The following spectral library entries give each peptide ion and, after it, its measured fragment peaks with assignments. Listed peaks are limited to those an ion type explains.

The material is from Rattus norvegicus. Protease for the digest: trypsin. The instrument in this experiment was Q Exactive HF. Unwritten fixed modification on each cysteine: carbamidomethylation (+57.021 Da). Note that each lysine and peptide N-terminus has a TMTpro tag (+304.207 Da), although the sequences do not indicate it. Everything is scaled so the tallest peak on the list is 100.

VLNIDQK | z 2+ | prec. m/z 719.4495
• 305.214: 19% intact tag
• 376.288: 16% a1
• 404.283: 38% b1
• 451.320: 16% y1
• 517.367: 17% b2
• 561.370: 2% y2-H2O
• 562.352: 8% y2-NH3
• 579.378: 30% y2
• 603.415: 2% a3
• 631.410: 20% b3
• 694.405: 20% y3
• 710.445: 3% precursor-H2O++
• 716.498: 4% a4
• 744.493: 15% b4
• 807.489: 9% y4
• 859.521: 33% b5
• 921.532: 16% y5
• 959.585: 2% a6
• 987.580: 8% b6
• 1034.617: 24% y6
• 1437.890: 100% precursor
Estimated confidence: confident, 99%

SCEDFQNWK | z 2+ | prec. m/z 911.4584
• 120.081: 2% immonium F
• 159.092: 2% immonium W
• 305.214: 12% intact tag
• 364.251: 2% a1
• 392.246: 9% b1
• 451.320: 28% y1
• 524.281: 2% a2
• 552.276: 3% b2
• 637.400: 19% y2
• 653.324: 3% a3
• 681.319: 7% b3
• 734.417: 2% y3-NH3
• 751.442: 19% y3
• 796.346: 34% b4
• 862.476: 4% y4-NH3
• 879.504: 7% y4
• 915.419: 5% a5
• 943.415: 13% b5
• 1026.569: 16% y5
• 1043.479: 5% a6
• 1071.474: 21% b6
• 1141.599: 6% y6
• 1157.523: 3% a7
• 1185.516: 26% b7
• 1270.641: 2% y7
• 1343.599: 7% a8
• 1371.595: 10% b8
• 1430.670: 4% y8
• 1821.903: 100% precursor
Estimated confidence: confident, 99%